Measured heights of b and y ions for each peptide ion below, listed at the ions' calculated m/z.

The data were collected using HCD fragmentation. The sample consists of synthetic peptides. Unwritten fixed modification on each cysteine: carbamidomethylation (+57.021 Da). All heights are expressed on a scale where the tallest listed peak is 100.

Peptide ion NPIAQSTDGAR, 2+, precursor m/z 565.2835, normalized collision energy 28
805.380 100 "y8"
508.262 42 "y10++"
734.343 41 "y7"
606.284 39 "y6"
325.187 38 "b3"
918.464 20 "y9"
212.103 14 "b2"
396.224 14 "b4"
303.178 13 "y3"
519.252 11 "y5"
418.204 4 "y4"
459.736 4 "y9++"
524.283 4 "b5"
175.119 3 "y1"
367.675 3 "y7++"
403.194 2 "y8++"
611.315 2 "b6"
1015.517 1 "y10"

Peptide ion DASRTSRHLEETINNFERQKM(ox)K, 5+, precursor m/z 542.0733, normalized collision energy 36
641.810 100 "b11++"
605.803 96 "y9++"
456.226 94 "b8++"
692.334 93 "b12++"
577.289 74 "b10++"
428.209 46 "b11+++"
512.768 42 "b9++"
147.113 39 "y1"
385.195 39 "b10+++"
548.782 39 "y8++"
461.892 27 "b12+++"
294.148 24 "y2"
491.761 23 "y7++"
662.346 19 "y10++"
387.696 17 "b7++"
748.876 12 "b13++"
187.071 10 "b2"
712.869 10 "y11++"
418.226 9 "y6++"
304.486 6 "b8+++"
805.898 6 "b14++"
366.190 5 "y8+++"
531.252 5 "b5"
599.305 5 "y14+++"
774.385 5 "b7"
777.391 5 "y12++"
342.181 4 "b9+++"
353.705 4 "y5++"
706.403 4 "y5"
835.445 4 "y6"
430.204 3 "b4"
862.919 3 "b15++"
404.205 2 "y9+++"
441.899 2 "y10+++"
475.582 2 "y11+++"
982.514 2 "y7"
328.176 1 "y7+++"

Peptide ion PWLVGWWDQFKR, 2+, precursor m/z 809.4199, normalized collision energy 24
1122.548 100 "y8"
397.223 66 "b3"
284.139 59 "b2"
1221.616 34 "y9"
1334.700 30 "y10"
879.447 28 "y6"
496.292 26 "b4"
760.893 22 "y11++"
1065.526 21 "y7"
578.341 19 "y4"
667.854 17 "y10++"
175.119 16 "y1"
739.393 9 "b6"
1040.499 8 "b8"
693.368 7 "y5"
1443.721 5 "b11"

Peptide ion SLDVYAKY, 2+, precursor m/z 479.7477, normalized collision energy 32
310.176 100 "y2"
758.372 82 "y6"
201.123 72 "b2"
316.150 72 "b3"
182.081 56 "y1"
544.277 49 "y4"
381.213 46 "y3"
643.345 24 "y5"
415.219 7 "b4"

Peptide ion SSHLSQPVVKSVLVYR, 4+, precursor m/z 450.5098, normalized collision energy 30
437.251 100 "y3"
338.182 81 "y2"
736.435 60 "y6"
580.364 59 "y10++"
550.335 41 "y4"
312.130 34 "b3"
175.119 32 "y1"
425.214 31 "b4"
640.305 30 "b6"
864.530 28 "y7"
963.599 25 "y8"
512.246 21 "b5"
387.245 19 "y10+++"
432.769 18 "y7++"
935.495 15 "b9"
482.303 14 "y8++"
649.403 14 "y5"
531.837 8 "y9++"
575.814 8 "b11++"
256.627 6 "b5++"
369.182 6 "b7++"
836.426 6 "b8"
219.129 3 "y3++"
320.656 2 "b6++"

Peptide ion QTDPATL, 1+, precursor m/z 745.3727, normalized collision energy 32
401.239 100 "y4"
233.150 58 "y2"
230.114 28 "b2"
345.140 25 "b3"
614.278 23 "b6"
513.230 16 "b5"
516.266 15 "y5"
442.193 8 "b4"

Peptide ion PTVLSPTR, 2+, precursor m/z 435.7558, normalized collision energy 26
672.404 100 "y6"
573.336 87 "y5"
773.452 74 "y7"
460.251 56 "y4"
199.108 42 "b2"
298.176 20 "b3"
373.219 16 "y3"
411.260 6 "b4"
175.119 4 "y1"
498.292 2 "b5"

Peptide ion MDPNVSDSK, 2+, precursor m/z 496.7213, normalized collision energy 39
234.145 100 "y2"
436.204 62 "y4"
746.368 57 "y7"
649.315 52 "y6"
535.272 41 "y5"
247.075 24 "b2"
147.113 21 "y1"
373.688 20 "y7++"
349.172 18 "y3"
861.395 5 "y8"

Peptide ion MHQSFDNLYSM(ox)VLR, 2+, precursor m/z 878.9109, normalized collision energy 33
269.107 100 "b2"
397.165 30 "b3"
1360.657 13 "y11"
175.119 12 "y1"
1488.715 12 "y12"
784.402 9 "y6"
813.391 8 "y13++"
484.197 7 "b4"
1011.529 7 "y8"
621.339 5 "y5"
1126.556 5 "y9"
1273.625 5 "y10"
746.293 4 "b6"
897.486 3 "y7"
973.420 3 "b8"
288.203 2 "y2"
387.271 2 "y3"
631.266 1 "b5"